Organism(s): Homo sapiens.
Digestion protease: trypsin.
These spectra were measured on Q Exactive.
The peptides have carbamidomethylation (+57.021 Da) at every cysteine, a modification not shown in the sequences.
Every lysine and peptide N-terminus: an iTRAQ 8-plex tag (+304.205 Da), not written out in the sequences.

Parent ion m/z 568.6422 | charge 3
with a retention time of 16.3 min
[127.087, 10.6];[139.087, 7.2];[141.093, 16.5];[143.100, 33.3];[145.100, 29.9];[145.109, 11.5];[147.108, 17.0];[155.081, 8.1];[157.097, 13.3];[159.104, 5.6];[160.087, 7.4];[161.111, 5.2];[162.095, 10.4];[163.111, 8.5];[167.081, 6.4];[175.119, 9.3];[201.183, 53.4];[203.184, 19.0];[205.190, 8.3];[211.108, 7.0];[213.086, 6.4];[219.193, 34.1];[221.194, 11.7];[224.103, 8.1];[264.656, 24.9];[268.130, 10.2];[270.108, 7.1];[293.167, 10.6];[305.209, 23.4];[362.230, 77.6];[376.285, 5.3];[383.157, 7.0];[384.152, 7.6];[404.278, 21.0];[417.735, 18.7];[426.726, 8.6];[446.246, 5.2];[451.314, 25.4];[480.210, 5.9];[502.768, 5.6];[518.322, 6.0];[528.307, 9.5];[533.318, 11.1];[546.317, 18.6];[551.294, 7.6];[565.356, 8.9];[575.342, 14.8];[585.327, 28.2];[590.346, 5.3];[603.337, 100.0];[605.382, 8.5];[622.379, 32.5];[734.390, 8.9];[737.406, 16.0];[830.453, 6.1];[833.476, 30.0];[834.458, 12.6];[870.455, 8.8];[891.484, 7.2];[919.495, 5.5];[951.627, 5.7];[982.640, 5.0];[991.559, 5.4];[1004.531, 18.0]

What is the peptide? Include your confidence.
GPSGPP[Oxidation]GPDGNK
Posterior probability: 0.90

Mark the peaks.
  127.087 internal GP-28
  155.081 internal GP
  211.108 internal PP[Oxidation]
  213.086 internal PD
  268.130 internal GPP[Oxidation]
  270.108 internal GPD
  305.209 tag ion
  362.230 b1
  383.157 internal P[Oxidation]GPD
  384.152 internal PDGN
  417.735 y5(2+)
  446.246 y6(2+)
  451.314 y1
  480.210 internal PP[Oxidation]GPD
  502.768 y7(2+)
  518.322 a3
  528.307 b3-18
  546.317 b3
  551.294 y8(2+)
  565.356 y2
  575.342 a4
  585.327 b4-18
  603.337 b4
  622.379 y3
  737.406 y4
  834.458 y5
  870.455 b7
  891.484 y6
  1004.531 y7